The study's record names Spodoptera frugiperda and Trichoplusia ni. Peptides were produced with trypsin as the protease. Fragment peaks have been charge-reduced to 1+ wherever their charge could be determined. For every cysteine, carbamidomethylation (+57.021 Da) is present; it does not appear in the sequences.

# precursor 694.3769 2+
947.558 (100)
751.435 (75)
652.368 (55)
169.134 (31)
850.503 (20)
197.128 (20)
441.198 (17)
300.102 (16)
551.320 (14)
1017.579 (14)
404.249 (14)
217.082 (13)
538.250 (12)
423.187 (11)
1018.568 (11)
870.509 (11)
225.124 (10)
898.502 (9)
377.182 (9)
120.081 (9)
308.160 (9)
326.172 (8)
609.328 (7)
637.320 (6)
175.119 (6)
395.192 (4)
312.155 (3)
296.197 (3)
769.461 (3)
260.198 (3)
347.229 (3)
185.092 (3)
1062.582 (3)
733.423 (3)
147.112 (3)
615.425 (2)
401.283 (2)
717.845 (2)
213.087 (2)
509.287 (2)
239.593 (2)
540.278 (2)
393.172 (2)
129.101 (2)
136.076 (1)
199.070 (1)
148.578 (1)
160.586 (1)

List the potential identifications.
[Gln->pyro-Glu]-QLTDPVVTFGSLK
P(correct): 99%

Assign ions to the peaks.
120.081: immonium F
129.101: y(1)-H2O
147.112: y(1)
185.092: int. DP-CO
197.128: a(2)
199.070: int. TD-H2O
213.087: int. DP
217.082: int. TD
225.124: b(2)
260.198: y(2)
296.197: int. PVV
308.160: b(3)-H2O
312.155: int. DPV
326.172: b(3)
347.229: y(3)
404.249: y(4)
423.187: b(4)-H2O
441.198: b(4)
538.250: b(5)
551.320: y(5)
609.328: a(6)
637.320: b(6)
652.368: y(6)
733.423: y(7)-H2O
751.435: y(7)
850.503: y(8)
947.558: y(9)
1062.582: y(10)

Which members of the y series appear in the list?
y1, y2, y3, y4, y5, y6, y7, y8, y9 and y10.